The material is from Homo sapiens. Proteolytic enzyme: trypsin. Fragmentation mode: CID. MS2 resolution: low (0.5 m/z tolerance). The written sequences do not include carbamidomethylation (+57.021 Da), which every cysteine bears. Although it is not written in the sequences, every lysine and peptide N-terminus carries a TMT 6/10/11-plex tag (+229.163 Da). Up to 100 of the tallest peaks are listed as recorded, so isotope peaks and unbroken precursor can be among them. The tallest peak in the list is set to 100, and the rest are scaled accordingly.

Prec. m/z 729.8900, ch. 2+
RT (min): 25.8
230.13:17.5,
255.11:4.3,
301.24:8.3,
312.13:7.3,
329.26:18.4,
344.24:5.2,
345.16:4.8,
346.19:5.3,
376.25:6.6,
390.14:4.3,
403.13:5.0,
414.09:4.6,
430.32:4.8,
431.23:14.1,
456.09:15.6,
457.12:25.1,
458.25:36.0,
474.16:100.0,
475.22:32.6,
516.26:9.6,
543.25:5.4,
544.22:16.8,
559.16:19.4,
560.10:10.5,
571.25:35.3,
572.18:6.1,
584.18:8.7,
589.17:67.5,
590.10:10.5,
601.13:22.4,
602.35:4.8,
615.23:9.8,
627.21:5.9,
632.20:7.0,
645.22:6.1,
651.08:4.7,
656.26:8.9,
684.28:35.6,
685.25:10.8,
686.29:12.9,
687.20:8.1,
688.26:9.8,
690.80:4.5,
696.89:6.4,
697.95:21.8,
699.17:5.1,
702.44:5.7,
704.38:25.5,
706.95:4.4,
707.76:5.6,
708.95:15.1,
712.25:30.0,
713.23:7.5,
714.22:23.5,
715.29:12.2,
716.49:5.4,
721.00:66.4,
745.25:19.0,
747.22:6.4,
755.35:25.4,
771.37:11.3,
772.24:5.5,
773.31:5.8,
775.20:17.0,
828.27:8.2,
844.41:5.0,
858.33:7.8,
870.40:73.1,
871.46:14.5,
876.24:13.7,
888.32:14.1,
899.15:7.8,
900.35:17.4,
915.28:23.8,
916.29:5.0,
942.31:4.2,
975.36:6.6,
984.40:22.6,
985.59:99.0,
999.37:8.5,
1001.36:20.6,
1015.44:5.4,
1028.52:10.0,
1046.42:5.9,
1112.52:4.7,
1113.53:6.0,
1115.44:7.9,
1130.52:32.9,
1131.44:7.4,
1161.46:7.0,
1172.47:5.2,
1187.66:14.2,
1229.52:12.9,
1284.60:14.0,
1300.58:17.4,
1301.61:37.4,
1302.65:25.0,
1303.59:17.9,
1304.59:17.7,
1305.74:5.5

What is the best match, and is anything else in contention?
GGSLGLGGGGGMGPR [0.99]

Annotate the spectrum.
y(2)-NH3 = 255.11 | y(3)-NH3 = 312.13 | y(3) = 329.26 | b(2) = 344.24 | a(3) = 403.13 | b(3) = 431.23 | y(11)++ = 458.25 | a(4) = 516.26 | b(4) = 544.22 | b(5) = 601.13 | a(6) = 686.29 | y(8) = 688.26 | b(6) = 714.22 | b(6) 13C = 715.29 | p-H2O++ = 721.00 | y(9) = 745.25 | b(7) = 771.37 | b(7) 13C = 772.24 | b(8) = 828.27 | y(10) = 858.33 | y(11) = 915.28 | y(11) 13C = 916.29 | b(10) = 942.31 | b(11) = 999.37 | y(12) = 1028.52 | b(12)-H2O = 1112.52 | y(13) = 1115.44 | b(12) = 1130.52 | b(12) 13C = 1131.44 | y(14) = 1172.47 | b(13) = 1187.66 | b(14) = 1284.60

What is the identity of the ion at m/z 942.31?
That peak, m/z 942.31, is b(10): the first 10 residues (GGSLGLGGGG), charge 1+.

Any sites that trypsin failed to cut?
Missed sites: 0.